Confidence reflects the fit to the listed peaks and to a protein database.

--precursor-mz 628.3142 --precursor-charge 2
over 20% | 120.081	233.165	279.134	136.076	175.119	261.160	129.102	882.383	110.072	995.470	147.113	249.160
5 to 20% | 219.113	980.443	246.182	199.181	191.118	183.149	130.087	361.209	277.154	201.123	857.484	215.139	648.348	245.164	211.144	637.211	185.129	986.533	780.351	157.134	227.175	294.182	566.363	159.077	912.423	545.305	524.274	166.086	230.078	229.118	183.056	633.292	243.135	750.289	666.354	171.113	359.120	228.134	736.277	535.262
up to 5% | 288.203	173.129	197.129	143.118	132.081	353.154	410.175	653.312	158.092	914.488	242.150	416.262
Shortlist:
#1 FIIGGDEYDVK: 99%
Formula: C58H86N12O19; Share of listed intensity explained: 52%; Source protein: Inositol polyphosphate 5-phosphatase K isoform X1 (LOC118269157, A0A9R0EKN6); Location: 251-261; Protein's organism: Spodoptera frugiperda; Observed mass: 1254.614 Da; Order taken from the database: F1-I2, G4-D6
Interpreted peaks: 147.113 = y1 +K; 246.182 = y2 +V; 361.209 = y3 +D; 524.274 = y4 +Y; 653.312 = y5 +E; 882.383 = y8 +GGD; 995.470 = y9 +I; 261.160 = b2 +FI; 129.102 = y1-H2O; 130.087 = y1-NH3; 233.165 = a2; 143.118 = internal-IG-CO; 171.113 = internal-IG; 199.181 = internal-II-CO; 227.175 = internal-II; 228.134 = internal-IGG; 230.078 = internal-GGD; 359.120 = internal-GGDE; 120.081 = immonium F; 136.076 = immonium Y

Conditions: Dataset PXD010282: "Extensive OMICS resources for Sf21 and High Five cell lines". Species in the dataset: Spodoptera frugiperda and Trichoplusia ni. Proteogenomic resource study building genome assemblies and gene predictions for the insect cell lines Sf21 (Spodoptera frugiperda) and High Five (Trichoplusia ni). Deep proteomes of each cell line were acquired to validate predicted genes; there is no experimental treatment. Sample details: strain: Sf21; material: cells; extract: tryptic peptides, high pH reversed-phase prefractionated; method: MaxQuant Andromeda peak list, HCD FTMS. The digestion used trypsin. Multiply charged fragments may be listed at their singly charged m/z, since the data were charge-deconvoluted.